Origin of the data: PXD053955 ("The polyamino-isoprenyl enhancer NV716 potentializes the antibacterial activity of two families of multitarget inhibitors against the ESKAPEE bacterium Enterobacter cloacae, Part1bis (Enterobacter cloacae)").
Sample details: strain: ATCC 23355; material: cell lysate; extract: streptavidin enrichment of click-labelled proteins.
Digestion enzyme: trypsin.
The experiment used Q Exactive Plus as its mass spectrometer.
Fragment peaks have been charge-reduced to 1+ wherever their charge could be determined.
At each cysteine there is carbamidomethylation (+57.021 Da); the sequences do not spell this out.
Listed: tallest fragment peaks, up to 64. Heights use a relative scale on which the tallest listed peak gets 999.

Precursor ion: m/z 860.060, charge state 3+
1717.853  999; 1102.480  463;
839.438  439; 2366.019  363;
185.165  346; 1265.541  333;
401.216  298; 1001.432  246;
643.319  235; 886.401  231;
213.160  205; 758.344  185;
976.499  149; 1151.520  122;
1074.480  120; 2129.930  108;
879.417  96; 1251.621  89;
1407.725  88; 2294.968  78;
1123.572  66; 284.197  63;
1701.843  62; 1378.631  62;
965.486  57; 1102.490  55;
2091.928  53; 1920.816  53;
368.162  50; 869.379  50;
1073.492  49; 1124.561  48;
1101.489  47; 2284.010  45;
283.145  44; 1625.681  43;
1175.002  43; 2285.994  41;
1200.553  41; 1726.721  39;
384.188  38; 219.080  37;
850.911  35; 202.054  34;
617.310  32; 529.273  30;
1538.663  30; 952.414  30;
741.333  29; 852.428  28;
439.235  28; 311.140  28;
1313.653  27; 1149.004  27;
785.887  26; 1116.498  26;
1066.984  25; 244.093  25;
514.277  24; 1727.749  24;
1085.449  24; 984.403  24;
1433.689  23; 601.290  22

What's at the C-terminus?
Arginine, symbol R.

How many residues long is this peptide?
Its length is 23 residues.

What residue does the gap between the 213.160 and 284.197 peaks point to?
The residue matching the gap of 71.037 is alanine (A), residue mass 71.037.

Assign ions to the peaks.
y3 401.216, y4 529.273, y5 643.319, y6 758.344, y7 886.401, y8 1001.432, y9 1102.480, y10 1265.541, y11 1378.631, y12 1538.663, y13 1625.681, y14 1726.721, y16 1920.816, y19++ 1074.480, y20 2294.968, y21 2366.019, b2 213.160, b3 284.197, b12 1200.553, b13 1313.653, y3-NH3 384.188, y7-NH3 869.379, y8-NH3 984.403, y9-NH3 1085.449, y19-H2O 2129.930, y21-NH3++ 1175.002, a2 185.165, internal-AM[+15.9949] 219.080, internal-DQ 244.093

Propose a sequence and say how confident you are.
LVAM[+15.9949]GGIGHTSCLYTDQDNQPER - near certain

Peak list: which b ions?
b2, b3, b12 and b13.

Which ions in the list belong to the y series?
y3, y4, y5, y6, y7, y8, y9, y10, y11, y12, y13, y14, y16, y19, y20 and y21.

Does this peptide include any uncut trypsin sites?
Missed sites: 0.

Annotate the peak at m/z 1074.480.
Peak at m/z 1074.480, assigned y19++: the last 19 residues (GGIGHTSCLYTDQDNQPER), charge 2+.